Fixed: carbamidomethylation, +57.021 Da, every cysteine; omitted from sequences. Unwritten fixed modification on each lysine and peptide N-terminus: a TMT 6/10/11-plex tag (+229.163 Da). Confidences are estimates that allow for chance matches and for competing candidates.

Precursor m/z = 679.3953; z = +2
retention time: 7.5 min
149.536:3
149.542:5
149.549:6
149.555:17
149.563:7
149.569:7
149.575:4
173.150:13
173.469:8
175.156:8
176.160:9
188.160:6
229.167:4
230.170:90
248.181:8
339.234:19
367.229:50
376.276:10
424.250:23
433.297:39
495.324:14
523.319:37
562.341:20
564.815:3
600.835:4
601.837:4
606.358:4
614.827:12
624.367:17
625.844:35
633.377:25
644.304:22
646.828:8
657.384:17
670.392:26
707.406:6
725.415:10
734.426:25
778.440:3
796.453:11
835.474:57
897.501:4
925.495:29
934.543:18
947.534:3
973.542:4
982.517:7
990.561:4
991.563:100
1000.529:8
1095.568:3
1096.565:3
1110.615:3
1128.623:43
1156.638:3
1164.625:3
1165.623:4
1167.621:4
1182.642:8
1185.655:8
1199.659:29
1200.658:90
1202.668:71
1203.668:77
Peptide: HGVTTAEGK
Reliability: 99%
Matched intensity: 53%
Bonds covered: 8 of 8
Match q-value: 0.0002
Source protein: Malate synthase (CTHT_0012510, G0S166)
Position in protein: 466-474
Protein's organism: Chaetomium thermophilum
Measured neutral mass: 1356.776 Da
Residues whose order the peaks leave open: none
Matched peaks:
149.536:3 = ?
149.542:5 = ?
149.549:6 = ?
149.555:17 = ?
149.563:7 = ?
149.569:7 = ?
149.575:4 = ?
173.150:13 = ?
173.469:8 = ?
175.156:8 = ?
176.160:9 = ?
188.160:6 = ?
229.167:4 = ?
230.170:90 = intact tag
248.181:8 = ?
339.234:19 = a1+
367.229:50 = b1+
376.276:10 = y1+
424.250:23 = b2+
433.297:39 = y2+
495.324:14 = a3+
523.319:37 = b3+
562.341:20 = y3+
564.815:3 = ?
600.835:4 = ?
601.837:4 = ?
606.358:4 = b4-H2O+
614.827:12 = ?
624.367:17 = b4+
625.844:35 = ?
633.377:25 = y4+
644.304:22 = ?
646.828:8 = ?
657.384:17 = ?
670.392:26 = precursor-H2O++
707.406:6 = b5-H2O+
725.415:10 = b5+
734.426:25 = y5+
778.440:3 = b6-H2O+
796.453:11 = b6+
835.474:57 = y6+
897.501:4 = a7+
925.495:29 = b7+
934.543:18 = y7+
947.534:3 = ?
973.542:4 = ?
982.517:7 = b8+
990.561:4 = ?
991.563:100 = y8+
1000.529:8 = ?
1095.568:3 = ?
1096.565:3 = ?
1110.615:3 = ?
1128.623:43 = ?
1156.638:3 = ?
1164.625:3 = ?
1165.623:4 = ?
1167.621:4 = ?
1182.642:8 = ?
1185.655:8 = ?
1199.659:29 = ?
1200.658:90 = ?
1202.668:71 = ?
1203.668:77 = ?

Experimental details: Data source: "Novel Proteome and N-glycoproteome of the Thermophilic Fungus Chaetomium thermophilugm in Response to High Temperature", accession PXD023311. Species of origin: Thermochaetoides thermophila. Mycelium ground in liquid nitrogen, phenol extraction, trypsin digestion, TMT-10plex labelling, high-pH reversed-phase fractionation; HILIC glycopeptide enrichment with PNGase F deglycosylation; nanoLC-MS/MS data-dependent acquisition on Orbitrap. Experimental condition: strain: CGMCC 3.17990; material: mycelium; medium: CCM medium; time: 3 days growth; temperature: 30, 50 and 55 °C mixed in one TMT set; fraction: 15. Digestion was done with trypsin. The instrument in this experiment was Q Exactive Plus; ions were fragmented by HCD.